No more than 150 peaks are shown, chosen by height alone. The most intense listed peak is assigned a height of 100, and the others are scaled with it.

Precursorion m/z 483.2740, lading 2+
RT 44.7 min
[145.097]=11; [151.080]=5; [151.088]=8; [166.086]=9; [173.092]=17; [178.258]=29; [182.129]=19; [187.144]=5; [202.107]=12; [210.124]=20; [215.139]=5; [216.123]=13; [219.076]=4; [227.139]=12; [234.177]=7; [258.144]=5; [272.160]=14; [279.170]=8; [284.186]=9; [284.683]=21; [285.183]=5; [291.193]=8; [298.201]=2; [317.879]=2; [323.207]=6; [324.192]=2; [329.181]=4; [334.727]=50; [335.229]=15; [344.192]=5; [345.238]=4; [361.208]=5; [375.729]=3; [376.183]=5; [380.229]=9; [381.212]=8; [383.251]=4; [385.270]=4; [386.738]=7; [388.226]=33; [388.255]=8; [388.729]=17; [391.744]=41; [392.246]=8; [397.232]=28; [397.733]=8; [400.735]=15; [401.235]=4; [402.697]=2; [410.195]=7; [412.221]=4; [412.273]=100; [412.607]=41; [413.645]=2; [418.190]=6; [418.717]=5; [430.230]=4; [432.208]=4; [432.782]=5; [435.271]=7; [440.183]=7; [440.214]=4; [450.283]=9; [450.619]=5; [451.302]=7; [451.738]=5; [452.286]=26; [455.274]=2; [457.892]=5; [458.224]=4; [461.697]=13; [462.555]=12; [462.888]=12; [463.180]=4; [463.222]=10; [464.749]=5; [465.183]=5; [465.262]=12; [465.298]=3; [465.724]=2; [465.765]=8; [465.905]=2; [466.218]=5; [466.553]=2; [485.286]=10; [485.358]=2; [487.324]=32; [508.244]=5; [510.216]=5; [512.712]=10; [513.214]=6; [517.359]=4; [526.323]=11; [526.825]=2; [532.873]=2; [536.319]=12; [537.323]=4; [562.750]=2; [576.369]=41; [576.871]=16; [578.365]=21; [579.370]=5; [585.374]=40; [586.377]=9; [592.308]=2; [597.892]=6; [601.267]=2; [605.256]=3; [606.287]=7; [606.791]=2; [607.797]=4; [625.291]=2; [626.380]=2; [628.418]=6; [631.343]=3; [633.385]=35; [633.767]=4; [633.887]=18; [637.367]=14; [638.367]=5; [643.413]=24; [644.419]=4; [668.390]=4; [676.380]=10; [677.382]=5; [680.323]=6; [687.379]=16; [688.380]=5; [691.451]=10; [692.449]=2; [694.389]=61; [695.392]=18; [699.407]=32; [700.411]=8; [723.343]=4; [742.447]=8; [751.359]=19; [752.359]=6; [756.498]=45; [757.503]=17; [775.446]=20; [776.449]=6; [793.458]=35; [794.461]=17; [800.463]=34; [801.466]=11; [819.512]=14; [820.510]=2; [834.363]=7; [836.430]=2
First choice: GTLGTLRTF, probability 0.99
Modified residues: none
Molecular formula: C43H72N12O13
Calculated mass: 964.5342 Da
Error: -0.8 ppm
Matched intensity: 13%
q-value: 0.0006
Source protein: Annexin A9 (ANXA9, O76027)
Taxon: Homo sapiens
Residues the ladder does not order: G1-L3, L6-T8
Annotated peaks: y1 = 166.09, b3 = 272.16, b4 = 329.18, b8^2 = 400.74, b8^2 M+1 = 401.24, b5-H2O = 412.22, b5 = 430.23, y4 = 536.32, y4 M+1 = 537.32, y5 = 637.37, y5 M+1 = 638.37, y6-H2O = 676.38, y6-H2O M+1 = 677.38, y6 = 694.39, y6 M+1 = 695.39, b8 = 800.46, b8 M+1 = 801.47

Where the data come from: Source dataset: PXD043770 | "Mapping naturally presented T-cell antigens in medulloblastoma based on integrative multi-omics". The sample material stems from Homo sapiens. Conditions of this sample: material: brain tumor tissue; clinical group: medulloblastoma; extract: HLA class I immunoprecipitation (W6/32). Note that the peptides were measured with no protease digestion. Instrument: Orbitrap Fusion Lumos (fragmentation by CID).